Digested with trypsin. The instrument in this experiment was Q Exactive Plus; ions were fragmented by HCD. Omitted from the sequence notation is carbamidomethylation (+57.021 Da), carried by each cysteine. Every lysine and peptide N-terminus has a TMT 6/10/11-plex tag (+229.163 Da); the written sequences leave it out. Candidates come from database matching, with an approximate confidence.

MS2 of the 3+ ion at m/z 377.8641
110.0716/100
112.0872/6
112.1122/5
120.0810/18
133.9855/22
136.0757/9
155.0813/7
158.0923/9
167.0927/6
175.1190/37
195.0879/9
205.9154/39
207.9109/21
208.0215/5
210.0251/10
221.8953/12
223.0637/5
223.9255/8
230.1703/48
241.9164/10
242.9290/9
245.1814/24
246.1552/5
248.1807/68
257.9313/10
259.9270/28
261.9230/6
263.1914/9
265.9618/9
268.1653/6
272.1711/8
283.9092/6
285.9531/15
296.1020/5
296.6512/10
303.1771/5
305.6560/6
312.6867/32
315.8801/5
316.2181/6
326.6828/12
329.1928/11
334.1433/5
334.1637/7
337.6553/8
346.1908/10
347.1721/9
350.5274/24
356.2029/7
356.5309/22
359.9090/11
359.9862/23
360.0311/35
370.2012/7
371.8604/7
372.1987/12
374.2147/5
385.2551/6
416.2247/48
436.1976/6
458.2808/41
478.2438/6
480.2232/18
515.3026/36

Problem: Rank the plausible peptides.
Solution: LDGHSM(ox)AR
Reliability: 99%

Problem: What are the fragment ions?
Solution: 110.0716: imm. H, 416.2247: y4-CH4SO, 230.1703: intact tag, 458.2808: b2, 175.1190: y1, 515.3026: b3, 356.5309: p-CH4SO 3+, 480.2232: y4, 326.6828: b4 2+, 329.1928: y3-CH4SO, 158.0923: y1-NH3, 337.6553: y6 2+, 370.2012: b5 2+, 371.8604: p-H2O 3+, 305.6560: y6-CH4SO 2+, 112.0872: imm. R-NH3, 246.1552: y2

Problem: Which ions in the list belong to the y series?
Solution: y1, y2, y4 and y6.

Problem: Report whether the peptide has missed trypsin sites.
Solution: None were missed.

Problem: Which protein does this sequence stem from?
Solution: histidine kinase (E8L03_12735, A0ABX6NGI9), residues 125 to 132 (other genes whose proteins hold it: 1).